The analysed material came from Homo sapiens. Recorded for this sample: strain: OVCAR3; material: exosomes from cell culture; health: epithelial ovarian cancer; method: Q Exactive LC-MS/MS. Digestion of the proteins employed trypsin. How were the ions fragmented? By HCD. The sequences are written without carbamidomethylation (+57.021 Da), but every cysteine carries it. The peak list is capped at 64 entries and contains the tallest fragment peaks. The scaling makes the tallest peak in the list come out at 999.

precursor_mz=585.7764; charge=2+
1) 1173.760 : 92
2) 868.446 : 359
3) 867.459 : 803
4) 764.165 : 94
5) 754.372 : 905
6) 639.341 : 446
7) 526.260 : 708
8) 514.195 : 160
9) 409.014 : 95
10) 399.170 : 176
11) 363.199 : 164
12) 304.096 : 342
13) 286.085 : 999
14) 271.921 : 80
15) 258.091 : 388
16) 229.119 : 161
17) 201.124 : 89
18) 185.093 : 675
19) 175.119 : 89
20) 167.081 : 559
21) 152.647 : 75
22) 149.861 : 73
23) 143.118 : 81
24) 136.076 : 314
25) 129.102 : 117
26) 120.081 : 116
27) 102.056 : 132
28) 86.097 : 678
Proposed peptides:
- [Carbamyl]-EMIDIYSTR (prob. 99%)
Mods: carbamylation on the N-terminus
Calculated mass: 1169.5387 Da
Share of listed intensity explained: 69%
From protein: 26S proteasome non-ATPase regulatory subunit 3 (PSMD3, O43242)
Residues: 462-470
Organism: Homo sapiens
Residues whose order the peaks leave open: E1-M2, S7-T8
Labelled peaks:
86.097  imm L/I
102.056  imm E
136.076  imm Y
175.119  y(1)
201.124  internal-ID-CO
229.119  internal-ID
286.085  b(2)-H2O
304.096  b(2)
363.199  y(3)
399.170  b(3)-H2O
514.195  b(4)-H2O
526.260  y(4)
639.341  y(5)
754.372  y(6)
867.459  y(7)